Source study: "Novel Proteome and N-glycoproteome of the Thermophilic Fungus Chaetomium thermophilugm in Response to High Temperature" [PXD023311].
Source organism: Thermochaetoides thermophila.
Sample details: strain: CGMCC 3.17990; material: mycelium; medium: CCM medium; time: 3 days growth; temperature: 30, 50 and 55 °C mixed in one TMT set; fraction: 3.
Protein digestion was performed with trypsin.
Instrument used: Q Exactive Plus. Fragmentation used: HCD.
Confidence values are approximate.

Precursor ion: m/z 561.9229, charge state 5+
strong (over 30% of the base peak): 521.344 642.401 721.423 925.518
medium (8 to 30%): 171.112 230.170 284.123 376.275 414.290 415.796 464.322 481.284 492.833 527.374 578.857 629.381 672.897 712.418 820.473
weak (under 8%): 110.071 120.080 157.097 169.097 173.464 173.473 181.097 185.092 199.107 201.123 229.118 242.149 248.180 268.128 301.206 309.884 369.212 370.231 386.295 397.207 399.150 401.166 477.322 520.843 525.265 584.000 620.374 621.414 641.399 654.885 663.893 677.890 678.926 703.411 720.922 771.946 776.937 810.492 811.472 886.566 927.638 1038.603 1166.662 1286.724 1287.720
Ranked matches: {"[TMT6plex]-ALLDPADIQPTPSTDGGPPK[TMT6plex]K[TMT6plex]": "99%"}
Modifications: a TMT 6/10/11-plex tag on the N-terminus, a TMT 6/10/11-plex tag on K20 and a TMT 6/10/11-plex tag on K21
Chemical formula: C117[13C]12H212N27[15N]3O38
Error: -4.0 ppm
Matched intensity: 88%
Bonds covered: 18 of 20
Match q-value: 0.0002
Neutral mass: 2804.578 Da
Annotation: 376.275 [y1]; 415.796 [y3 2+]; 927.638 [y4]; 464.322 [y4 2+]; 309.884 [y4 3+]; 492.833 [y5 2+]; 521.344 [y6 2+]; 578.857 [y7 2+]; 629.381 [y8 2+]; 672.897 [y9 2+]; 721.423 [y10 2+]; 481.284 [y10 3+]; 771.946 [y11 2+]; 820.473 [y12 2+]; 301.206 [b1]; 414.290 [b2]; 527.374 [b3]; 642.401 [b4]; 810.492 [b6]; 925.518 [b7]; 1038.603 [b8]; 1166.662 [b9]; 620.374 [y8-H2O 2+]; 663.893 [y9-H2O 2+]; 712.418 [y10-H2O 2+]; 811.472 [y12-H2O 2+]; 386.295 [a2]; 157.097 [int. PS-CO]; 169.097 [int. PA]; 171.112 [int. PT-CO]; 181.097 [int. PT-H2O]; 185.092 [int. PS]; 199.107 [int. PT]; 201.123 [int. LD-CO]; 229.118 [int. LD]; 242.149 [int. IQ]; 284.123 [int. DPA]; 397.207 [int. LDPA]; 399.150 [int. DPAD]; 401.166 [int. PSTD]; 525.265 [int. PADIQ]; 230.170 [cleaved tag]